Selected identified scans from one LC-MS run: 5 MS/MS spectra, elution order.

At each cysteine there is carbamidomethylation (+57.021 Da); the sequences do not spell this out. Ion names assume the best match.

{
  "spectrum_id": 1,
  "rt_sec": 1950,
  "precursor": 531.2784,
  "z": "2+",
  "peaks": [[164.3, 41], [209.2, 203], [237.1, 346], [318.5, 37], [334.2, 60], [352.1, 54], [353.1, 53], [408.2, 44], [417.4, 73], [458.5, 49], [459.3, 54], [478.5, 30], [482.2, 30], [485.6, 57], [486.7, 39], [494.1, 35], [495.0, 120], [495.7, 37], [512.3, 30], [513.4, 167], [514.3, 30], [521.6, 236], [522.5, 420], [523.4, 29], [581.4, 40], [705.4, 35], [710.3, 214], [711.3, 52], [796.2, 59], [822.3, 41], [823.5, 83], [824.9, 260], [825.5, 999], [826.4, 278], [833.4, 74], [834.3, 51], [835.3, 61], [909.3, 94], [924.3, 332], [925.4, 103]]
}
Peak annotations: 209.2 = a2, 237.1 = b2, 334.2 = b3-H2O, 352.1 = b3, 408.2 = y3-H2O, 522.5 = p-H2O^2+, 710.3 = y6, 711.3 = y6 M+1, 796.2 = b7, 825.5 = y7, 826.4 = y7 M+1, 909.3 = b8, 924.3 = y8, 925.4 = y8 M+1
Candidate sequences:
- HVDGNLCIK[+6.0201]	very strong, 99%
Modified residues: a heavy SILAC label on K9 | Molecular formula: C38[13C]6H74N14O14S | Backbone bonds with an ion: 5 of 8 | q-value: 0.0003 | Precursor neutral mass: 1060.542 Da | Residues whose order the peaks leave open: G4-C7

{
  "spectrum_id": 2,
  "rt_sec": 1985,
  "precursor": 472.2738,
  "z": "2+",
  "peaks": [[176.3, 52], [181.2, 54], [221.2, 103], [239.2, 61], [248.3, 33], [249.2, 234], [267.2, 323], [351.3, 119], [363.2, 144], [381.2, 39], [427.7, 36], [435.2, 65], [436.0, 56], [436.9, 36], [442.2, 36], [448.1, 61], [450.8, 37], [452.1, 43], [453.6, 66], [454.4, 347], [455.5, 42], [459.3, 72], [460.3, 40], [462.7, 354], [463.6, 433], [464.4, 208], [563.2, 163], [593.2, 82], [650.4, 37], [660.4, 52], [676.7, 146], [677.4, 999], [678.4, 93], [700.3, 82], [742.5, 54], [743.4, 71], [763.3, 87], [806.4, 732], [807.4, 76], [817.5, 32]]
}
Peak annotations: 181.2 = y1, 239.2 = a2, 249.2 = b2-H2O, 267.2 = b2, 351.3 = y3, 363.2 = b3-H2O, 381.2 = b3, 463.6 = p-H2O^2+, 563.2 = y5, 593.2 = b5, 650.4 = b6, 660.4 = y6-NH3, 677.4 = y6, 678.4 = y6 M+1, 763.3 = b7, 806.4 = y7, 807.4 = y7 M+1
Candidate sequences:
- HENVIGIR[+6.0201]	very strong, 99%
Modified residues: a heavy SILAC label on R8 | Molecular formula: C34[13C]6H68N14O12 | Backbone bonds with an ion: 6 of 7 | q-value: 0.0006 | Precursor neutral mass: 942.533 Da | Residues whose order the peaks leave open: V4-I5

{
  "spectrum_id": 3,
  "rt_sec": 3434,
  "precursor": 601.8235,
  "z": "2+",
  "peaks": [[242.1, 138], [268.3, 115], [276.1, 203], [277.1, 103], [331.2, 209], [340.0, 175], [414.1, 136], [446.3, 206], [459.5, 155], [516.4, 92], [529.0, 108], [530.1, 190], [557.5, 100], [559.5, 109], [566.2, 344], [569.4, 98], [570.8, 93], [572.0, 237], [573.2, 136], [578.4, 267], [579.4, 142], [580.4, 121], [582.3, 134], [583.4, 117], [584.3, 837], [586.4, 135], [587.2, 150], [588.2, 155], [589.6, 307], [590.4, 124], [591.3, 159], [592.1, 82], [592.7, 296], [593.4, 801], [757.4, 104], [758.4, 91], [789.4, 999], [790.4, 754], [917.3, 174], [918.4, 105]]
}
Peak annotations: 268.3 = b3-H2O, 331.2 = y3, 414.1 = b4, 446.3 = y4, 459.5 = y8^2+, 566.2 = y10^2+, 592.7 = p-H2O^2+, 757.4 = b7, 789.4 = y7, 917.3 = y8, 918.4 = y8 M+1
Candidate sequences:
- ATIQPVFDPSK	strong, 90%
Modified residues: none | Molecular formula: C55H87N13O17 | Backbone bonds with an ion: 5 of 10 | Precursor neutral mass: 1201.632 Da | Residues whose order the peaks leave open: T2-I3, P5-F7, P9-K11

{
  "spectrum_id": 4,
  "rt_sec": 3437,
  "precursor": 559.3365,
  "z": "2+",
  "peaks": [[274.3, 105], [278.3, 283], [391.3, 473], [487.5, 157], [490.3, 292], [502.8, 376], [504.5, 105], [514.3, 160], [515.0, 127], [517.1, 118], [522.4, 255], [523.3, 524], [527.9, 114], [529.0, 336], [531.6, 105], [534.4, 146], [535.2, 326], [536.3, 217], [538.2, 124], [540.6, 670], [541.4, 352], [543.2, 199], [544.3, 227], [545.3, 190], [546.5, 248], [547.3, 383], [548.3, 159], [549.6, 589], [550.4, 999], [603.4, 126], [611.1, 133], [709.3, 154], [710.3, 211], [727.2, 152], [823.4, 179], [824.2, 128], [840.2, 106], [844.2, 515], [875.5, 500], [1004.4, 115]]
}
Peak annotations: 278.3 = y2, 391.3 = y3, 490.3 = y4, 502.8 = y9^2+, 550.4 = p-H2O^2+, 603.4 = y5, 710.3 = b7-NH3, 727.2 = b7, 823.4 = b8-NH3, 875.5 = y8, 1004.4 = y9
Candidate sequences:
- IEGNTLVIPR[+6.0201]	very strong, 99%
Modified residues: a heavy SILAC label on R10 | Molecular formula: C43[13C]6H86N14O15 | Backbone bonds with an ion: 6 of 9 | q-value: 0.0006 | Precursor neutral mass: 1116.658 Da | Residues whose order the peaks leave open: G3-T5, P9-R10

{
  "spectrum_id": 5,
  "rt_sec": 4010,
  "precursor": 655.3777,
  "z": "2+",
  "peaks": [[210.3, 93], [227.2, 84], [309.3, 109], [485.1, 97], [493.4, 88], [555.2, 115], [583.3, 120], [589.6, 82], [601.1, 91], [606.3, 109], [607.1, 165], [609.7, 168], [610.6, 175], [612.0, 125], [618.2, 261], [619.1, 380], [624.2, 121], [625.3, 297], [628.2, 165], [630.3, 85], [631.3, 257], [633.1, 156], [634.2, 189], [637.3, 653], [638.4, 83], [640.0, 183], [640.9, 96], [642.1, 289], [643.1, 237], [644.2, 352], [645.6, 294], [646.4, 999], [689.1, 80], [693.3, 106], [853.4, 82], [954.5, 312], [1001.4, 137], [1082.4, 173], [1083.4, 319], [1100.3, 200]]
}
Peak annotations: 210.3 = y2, 227.2 = b2, 309.3 = y3, 493.4 = y5, 606.3 = y6, 646.4 = p-H2O^2+, 693.3 = y7, 853.4 = y8, 954.5 = y9, 1001.4 = b9, 1082.4 = b10-H2O, 1083.4 = y10, 1100.3 = b10
Candidate sequences:
- LLETCSIALVGK[+6.0201]	very strong, 99%
Modified residues: a heavy SILAC label on K12 | Molecular formula: C51[13C]6H102N14O18S | Backbone bonds with an ion: 8 of 11 | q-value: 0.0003 | Precursor neutral mass: 1308.741 Da | Residues whose order the peaks leave open: A8-L9, G11-K12

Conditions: This sample is of Mus musculus origin. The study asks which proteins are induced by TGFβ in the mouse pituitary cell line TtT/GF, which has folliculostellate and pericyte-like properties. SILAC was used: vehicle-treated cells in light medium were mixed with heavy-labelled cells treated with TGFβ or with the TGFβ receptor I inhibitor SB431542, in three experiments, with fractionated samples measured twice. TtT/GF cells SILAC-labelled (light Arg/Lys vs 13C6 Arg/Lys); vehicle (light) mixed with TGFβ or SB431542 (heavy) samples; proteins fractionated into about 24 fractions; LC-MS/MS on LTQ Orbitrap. Conditions of this sample: strain: TtT/GF; material: cultured cells; silac mix: vehicle (light) and TGFβ (heavy); fraction: fraction 13. The digest was prepared with trypsin. The mass spectrometer was LTQ Orbitrap. Low-resolution MS/MS; allow 0.5 m/z on fragment masses.